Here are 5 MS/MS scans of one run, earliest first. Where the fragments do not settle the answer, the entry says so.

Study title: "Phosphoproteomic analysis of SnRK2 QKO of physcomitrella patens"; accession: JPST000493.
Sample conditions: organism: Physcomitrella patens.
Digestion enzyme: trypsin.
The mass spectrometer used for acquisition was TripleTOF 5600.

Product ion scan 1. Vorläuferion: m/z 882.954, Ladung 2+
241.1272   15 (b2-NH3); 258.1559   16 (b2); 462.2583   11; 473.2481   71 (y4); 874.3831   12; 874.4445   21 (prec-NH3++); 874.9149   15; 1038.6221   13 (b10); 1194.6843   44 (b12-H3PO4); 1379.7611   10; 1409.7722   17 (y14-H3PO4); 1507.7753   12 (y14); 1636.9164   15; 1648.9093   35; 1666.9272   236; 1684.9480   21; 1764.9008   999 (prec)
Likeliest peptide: TRPVTSAVLLSS(ph)PNSR
Conf.: 50%
Other possibilities: TRPVTSAVLLS(ph)SPNSR - 5%

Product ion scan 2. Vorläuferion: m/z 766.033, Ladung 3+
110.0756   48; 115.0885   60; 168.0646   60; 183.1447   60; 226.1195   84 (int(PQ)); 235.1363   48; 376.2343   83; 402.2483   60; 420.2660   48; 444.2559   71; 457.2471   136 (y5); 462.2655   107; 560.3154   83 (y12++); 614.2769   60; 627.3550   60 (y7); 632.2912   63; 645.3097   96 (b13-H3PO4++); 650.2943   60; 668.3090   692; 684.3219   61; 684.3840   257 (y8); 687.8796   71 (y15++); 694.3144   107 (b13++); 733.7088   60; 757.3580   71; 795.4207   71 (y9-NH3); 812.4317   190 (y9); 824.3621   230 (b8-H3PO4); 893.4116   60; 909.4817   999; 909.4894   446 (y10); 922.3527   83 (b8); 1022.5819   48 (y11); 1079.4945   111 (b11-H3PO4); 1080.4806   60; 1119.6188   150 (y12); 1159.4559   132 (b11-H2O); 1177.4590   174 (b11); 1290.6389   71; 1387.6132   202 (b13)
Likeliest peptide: FS(ph)PHTNSAPSAPLPQGGIGGPAR
Conf.: 50%
Other possibilities: FSPHTNS(ph)APSAPLPQGGIGGPAR - 30%; FSPHT(ph)NSAPSAPLPQGGIGGPAR - 10%

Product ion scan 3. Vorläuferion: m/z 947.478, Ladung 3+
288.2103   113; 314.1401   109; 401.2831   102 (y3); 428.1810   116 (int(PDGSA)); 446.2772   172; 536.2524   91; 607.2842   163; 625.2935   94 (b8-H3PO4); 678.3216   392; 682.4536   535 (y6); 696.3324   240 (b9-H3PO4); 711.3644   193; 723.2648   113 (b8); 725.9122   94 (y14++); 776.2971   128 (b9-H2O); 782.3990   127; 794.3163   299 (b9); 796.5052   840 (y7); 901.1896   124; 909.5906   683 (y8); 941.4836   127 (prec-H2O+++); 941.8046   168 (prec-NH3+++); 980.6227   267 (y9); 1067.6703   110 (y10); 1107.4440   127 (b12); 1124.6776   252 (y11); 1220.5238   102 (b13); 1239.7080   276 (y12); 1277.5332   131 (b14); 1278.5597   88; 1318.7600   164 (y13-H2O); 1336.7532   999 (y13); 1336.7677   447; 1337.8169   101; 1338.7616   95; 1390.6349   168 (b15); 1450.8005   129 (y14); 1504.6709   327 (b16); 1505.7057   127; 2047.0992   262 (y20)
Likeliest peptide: AASS(ph)PASAAPTDLGLNPDGSAINPIALIR
Conf.: 65%
Other possibilities: AAS(ph)SPASAAPTDLGLNPDGSAINPIALIR - 15%; AASSPAS(ph)AAPTDLGLNPDGSAINPIALIR - 15%

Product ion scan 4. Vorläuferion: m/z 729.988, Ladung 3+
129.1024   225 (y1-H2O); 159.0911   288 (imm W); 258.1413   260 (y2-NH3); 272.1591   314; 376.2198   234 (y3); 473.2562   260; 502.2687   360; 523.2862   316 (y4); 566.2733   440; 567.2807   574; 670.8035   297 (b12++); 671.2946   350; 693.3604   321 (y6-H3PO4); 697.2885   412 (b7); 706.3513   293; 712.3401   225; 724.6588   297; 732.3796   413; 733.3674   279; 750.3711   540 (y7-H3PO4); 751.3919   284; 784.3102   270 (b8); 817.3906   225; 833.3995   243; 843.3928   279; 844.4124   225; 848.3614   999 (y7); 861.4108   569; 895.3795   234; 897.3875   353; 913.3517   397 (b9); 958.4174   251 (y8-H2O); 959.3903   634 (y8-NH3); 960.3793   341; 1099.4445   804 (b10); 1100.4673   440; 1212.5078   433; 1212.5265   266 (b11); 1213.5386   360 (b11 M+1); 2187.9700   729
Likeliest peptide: TNSDAHASEWLQGTS(ph)FTQK
Conf.: 75%
Other possibilities: TNSDAHASEWLQGT(ph)SFTQK - 15%

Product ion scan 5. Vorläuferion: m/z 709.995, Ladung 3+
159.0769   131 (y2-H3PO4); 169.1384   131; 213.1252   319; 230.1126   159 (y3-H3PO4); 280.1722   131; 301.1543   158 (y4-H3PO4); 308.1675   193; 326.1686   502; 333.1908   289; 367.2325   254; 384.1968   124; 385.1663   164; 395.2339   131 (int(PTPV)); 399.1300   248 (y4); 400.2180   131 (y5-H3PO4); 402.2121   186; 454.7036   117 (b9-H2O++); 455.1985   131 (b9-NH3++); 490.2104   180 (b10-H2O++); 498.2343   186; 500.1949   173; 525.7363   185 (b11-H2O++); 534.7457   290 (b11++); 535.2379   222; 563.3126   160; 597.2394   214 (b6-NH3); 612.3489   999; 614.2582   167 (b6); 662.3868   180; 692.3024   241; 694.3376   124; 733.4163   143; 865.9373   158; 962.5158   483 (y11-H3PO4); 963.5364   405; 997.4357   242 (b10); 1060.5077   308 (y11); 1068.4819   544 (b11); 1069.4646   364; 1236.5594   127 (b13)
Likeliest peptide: NSSHSTPQSAAPAPTPVVAAS(ph)A
Conf.: 85%
Modified residues: phosphorylation on S21